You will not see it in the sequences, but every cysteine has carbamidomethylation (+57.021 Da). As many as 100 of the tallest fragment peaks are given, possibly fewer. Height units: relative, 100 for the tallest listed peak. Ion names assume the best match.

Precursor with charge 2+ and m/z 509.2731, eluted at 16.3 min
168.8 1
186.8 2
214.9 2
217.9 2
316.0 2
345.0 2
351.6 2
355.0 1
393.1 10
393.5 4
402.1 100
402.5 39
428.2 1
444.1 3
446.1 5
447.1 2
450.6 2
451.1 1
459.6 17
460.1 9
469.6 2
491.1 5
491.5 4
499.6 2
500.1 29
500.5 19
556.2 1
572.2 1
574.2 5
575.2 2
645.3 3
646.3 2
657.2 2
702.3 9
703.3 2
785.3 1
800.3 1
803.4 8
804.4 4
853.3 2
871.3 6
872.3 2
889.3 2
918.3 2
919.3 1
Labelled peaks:
  446.1 y4
  574.2 y5 +K
  645.3 y6 +A
  702.3 y7 +G
  351.6 y7^2
  803.4 y8 +T
  402.1 y8^2
  459.6 y9^2 +D
  214.9 b2 +VD
  316.0 b3 +T
  444.1 b5 +GA
  572.2 b6 +K
  800.3 b8 +PM
  871.3 b9 +A
  393.1 y8-H2O^2
  450.6 y9-H2O^2
  500.1 precursor-H2O^2
  447.1 y4 M+1
  575.2 y5 M+1
  703.3 y7 M+1
  804.4 y8 M+1
  872.3 b9 M+1
Shortlist:
1) VDTGAKPMAK: 99%
Mods: none | Molecular formula: C43H76N12O14S | Matched intensity: 67% | Precursor neutral mass: 1016.532 Da | Stretches of unproven order: P7-M8

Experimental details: The biological source of the sample is Rhizobium cf. leguminosarum. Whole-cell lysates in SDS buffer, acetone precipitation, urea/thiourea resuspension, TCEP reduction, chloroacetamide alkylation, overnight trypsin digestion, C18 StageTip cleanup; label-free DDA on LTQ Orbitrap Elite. The sample: material: whole cell lysate; treatment: sulfoquinovose. Digestion: trypsin. The spectra come from LTQ Orbitrap Elite, and fragmentation was by CID. Expect fragment mass errors of up to 0.5 m/z.